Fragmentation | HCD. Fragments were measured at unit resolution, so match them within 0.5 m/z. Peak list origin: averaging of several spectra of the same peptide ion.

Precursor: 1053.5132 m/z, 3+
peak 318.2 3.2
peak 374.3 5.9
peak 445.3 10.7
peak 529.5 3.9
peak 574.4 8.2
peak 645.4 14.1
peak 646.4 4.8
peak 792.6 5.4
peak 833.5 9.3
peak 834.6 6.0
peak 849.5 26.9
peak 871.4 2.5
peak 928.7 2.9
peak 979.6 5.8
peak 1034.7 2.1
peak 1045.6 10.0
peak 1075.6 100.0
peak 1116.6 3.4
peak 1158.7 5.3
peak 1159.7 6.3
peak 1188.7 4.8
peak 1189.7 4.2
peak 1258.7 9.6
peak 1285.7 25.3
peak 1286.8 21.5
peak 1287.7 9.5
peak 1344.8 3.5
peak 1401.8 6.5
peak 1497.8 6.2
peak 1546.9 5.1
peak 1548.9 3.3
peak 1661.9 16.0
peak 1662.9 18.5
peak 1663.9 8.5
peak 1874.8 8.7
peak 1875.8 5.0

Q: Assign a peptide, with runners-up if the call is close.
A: FLWVMRPDIVSSDDPDPLPEGFAEAAAGR
Chance of being right: 99%

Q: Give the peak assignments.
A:
374.3  y4
445.3  y5
574.4  y6
645.4  y7
792.6  y8
849.5  y9
1075.6  y11
1188.7  y12
1285.7  y13
1497.8  y15
833.5  b6
1045.6  b8
1158.7  b9
1344.8  b11
1546.9  b13
1661.9  b14
928.7  b16-H2O²⁺
646.4  y7 13C
834.6  b6 13C
1189.7  y12 13C
1286.8  y13 13C
1662.9  b14 13C